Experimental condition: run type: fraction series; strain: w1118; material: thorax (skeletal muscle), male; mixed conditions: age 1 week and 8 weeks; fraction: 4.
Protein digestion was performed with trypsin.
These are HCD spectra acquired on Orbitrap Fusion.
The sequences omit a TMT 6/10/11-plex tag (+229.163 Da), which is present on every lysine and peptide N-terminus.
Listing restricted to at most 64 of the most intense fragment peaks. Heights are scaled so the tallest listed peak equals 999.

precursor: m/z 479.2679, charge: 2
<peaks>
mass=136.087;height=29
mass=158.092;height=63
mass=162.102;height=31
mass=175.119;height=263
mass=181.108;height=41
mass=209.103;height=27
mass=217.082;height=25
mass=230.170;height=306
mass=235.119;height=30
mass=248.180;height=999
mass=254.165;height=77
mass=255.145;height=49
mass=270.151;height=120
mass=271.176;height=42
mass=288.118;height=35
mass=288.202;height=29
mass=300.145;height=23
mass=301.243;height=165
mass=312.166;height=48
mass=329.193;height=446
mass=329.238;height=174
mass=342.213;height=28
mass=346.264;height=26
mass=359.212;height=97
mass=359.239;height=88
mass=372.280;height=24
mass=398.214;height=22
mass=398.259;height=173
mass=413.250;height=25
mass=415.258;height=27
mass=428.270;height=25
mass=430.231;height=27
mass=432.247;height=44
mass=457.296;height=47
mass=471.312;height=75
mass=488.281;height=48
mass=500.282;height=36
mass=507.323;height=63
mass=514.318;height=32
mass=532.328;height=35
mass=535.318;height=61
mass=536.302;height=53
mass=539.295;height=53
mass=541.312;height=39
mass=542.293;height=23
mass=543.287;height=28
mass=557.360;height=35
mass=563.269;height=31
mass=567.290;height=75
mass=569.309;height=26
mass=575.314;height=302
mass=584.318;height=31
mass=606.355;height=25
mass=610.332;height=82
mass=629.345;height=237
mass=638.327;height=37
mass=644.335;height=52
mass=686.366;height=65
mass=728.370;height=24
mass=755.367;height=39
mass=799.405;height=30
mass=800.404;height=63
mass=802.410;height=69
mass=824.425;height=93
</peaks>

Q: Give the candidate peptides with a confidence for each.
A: VQGDGPR, probability 99%

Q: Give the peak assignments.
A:
y1-NH3+ 158.09
y1+ 175.12
whole tag 230.17
y2-NH3+ 255.15
a1+ 301.24
y3-NH3+ 312.17
y3+ 329.19
b1+ 329.24
b2+ 457.30
b3+ 514.32
b4+ 629.35
b5+ 686.37